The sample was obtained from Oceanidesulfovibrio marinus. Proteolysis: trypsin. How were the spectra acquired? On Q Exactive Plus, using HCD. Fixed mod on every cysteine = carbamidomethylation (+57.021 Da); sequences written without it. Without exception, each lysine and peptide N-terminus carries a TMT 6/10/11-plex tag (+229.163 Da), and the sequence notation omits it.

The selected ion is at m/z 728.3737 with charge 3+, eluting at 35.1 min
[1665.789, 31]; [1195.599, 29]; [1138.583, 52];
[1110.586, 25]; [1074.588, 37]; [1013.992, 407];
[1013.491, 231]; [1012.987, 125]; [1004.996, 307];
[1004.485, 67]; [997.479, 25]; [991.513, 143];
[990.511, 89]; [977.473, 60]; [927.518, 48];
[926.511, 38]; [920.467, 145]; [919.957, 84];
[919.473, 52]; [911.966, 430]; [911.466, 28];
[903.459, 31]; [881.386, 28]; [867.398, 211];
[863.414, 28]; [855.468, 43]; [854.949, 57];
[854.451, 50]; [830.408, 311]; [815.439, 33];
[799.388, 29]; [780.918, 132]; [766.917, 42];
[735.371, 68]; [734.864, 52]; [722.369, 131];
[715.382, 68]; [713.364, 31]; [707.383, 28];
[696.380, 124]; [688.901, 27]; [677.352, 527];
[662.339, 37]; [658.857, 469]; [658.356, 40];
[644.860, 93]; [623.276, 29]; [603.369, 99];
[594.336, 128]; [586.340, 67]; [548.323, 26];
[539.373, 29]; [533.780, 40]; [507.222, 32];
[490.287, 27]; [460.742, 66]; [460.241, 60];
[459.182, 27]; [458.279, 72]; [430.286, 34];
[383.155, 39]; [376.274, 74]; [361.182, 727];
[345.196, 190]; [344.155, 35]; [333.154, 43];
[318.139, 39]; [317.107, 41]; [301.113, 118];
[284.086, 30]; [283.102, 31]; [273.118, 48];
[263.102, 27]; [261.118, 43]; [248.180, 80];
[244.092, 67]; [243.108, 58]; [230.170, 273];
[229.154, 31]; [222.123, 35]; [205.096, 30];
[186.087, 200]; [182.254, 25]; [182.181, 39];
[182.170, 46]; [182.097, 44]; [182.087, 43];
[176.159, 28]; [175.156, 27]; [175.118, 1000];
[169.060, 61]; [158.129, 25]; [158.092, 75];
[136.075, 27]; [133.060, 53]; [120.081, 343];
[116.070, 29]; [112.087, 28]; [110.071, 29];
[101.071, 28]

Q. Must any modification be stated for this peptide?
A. No, there is none to report.

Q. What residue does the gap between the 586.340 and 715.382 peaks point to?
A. The step is 129.042; glutamate (E) has residue mass 129.043 and matches it.

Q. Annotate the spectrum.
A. 101.071 is immonium Q | 112.087 is immonium R-NH3 | 120.081 is immonium F | 158.092 is y(1)-NH3 | 175.118 is y(1) | 230.170 is tag ion | 263.102 is internal FD | 273.118 is y(2)-NH3 | 344.155 is y(3)-NH3 | 345.196 is b(1) | 361.182 is y(3) | 430.286 is a(2) | 458.279 is b(2) | 459.182 is y(4)-NH3 | 507.222 is internal PFFD | 586.340 is b(3) | 594.336 is b(6)++ | 623.276 is y(5) | 658.857 is b(7)++ | 677.352 is y(9)++ | 707.383 is b(8)++ | 715.382 is b(4) | 722.369 is p-H2O+++ | 734.864 is y(10)++ | 735.371 is y(10)++ 13C | 780.918 is b(9)++ | 799.388 is y(11)++ | 830.408 is b(5) | 854.451 is b(10)++ | 854.949 is b(10)++ 13C | 863.414 is y(12)++ | 867.398 is y(7) | 903.459 is b(11)-NH3++ | 911.966 is b(11)++ | 919.957 is y(13)++ | 920.467 is y(13)++ 13C | 1004.996 is b(13)++

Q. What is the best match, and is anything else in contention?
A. DLQEDKEPFFDADR
Estimated confidence: secure

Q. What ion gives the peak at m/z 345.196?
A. The peak at m/z 345.196 is the ion b(1), which here means the first residue (D), charge 1+.

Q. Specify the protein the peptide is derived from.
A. Argininosuccinate lyase (argH, A0ABX6NEH3), residues 324 to 337.